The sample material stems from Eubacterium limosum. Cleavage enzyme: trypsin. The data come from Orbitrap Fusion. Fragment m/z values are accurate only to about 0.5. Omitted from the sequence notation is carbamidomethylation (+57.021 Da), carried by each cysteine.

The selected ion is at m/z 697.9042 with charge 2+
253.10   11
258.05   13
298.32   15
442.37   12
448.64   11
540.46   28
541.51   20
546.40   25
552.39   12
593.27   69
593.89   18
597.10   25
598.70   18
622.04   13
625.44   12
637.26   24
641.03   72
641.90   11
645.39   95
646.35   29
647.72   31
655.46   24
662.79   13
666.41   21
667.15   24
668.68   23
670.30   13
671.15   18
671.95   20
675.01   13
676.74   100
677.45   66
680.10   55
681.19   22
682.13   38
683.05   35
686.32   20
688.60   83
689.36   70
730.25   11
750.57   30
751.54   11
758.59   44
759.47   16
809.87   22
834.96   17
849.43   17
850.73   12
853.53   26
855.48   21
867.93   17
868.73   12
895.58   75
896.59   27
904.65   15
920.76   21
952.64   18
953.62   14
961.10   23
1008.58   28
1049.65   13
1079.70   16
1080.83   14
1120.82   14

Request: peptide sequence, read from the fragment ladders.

For precursor m/z 697.9042 and charge 2+: neutral mass 1393.794 Da.

y ladder, starting at 19.018 for water plus a proton, read from the C-terminus:
y? 546.40: +527.38 = a stretch that the mass alone does not identify
y? 645.39: +98.99 = V
y? 758.59: +113.20 = L/I
y? 895.58: +136.99 = H
y? 1008.58: +113.00 = L/I
y? 1079.70: +71.12 = A
Last y ion to MH+: 315.10 = a gap that could be E + W

b series, read from the N-terminus, starting from a proton (1.007):
b? 750.57: +749.56 = a stretch that the mass alone does not identify
b? 920.76: +170.19 = a gap that could be A + V, or G + L/I
b? 1049.65: +128.89 = E
b? 1120.82: +71.17 = A
MH+ - H2O - last b ion: 255.97 = a mass that would fit K/Q + K/Q

From b 920.76, y 546.40 and the neutral mass: 71.35 = A

These singly charged ions give only part of the sequence: [gap 315.10]ALHLVAEA[gap 255.97]. I and L are not distinguished.

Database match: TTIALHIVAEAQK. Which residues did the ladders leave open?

TTI weighs 315.179, for the gap of 315.10.
QK weighs 256.154, for the gap of 255.97.
Peptide mass: 1393.793 Da (calculated).

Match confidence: 99%
Peak assignments:
- 546.40: y_5
- 645.39: y_6
- 758.59: y_7
- 895.58: y_8
- 1008.58: y_9
- 1079.70: y_10
- 540.46: y_10++
- 597.10: y_11++
- 647.72: y_12++
- 750.57: b_7
- 920.76: b_9
- 1049.65: b_10
- 1120.82: b_11
- 298.32: b_3-H2O
- 688.60: parent-H2O++
- 646.35: y_6 13C
- 751.54: b_7 13C
- 759.47: y_7 13C
- 896.59: y_8 13C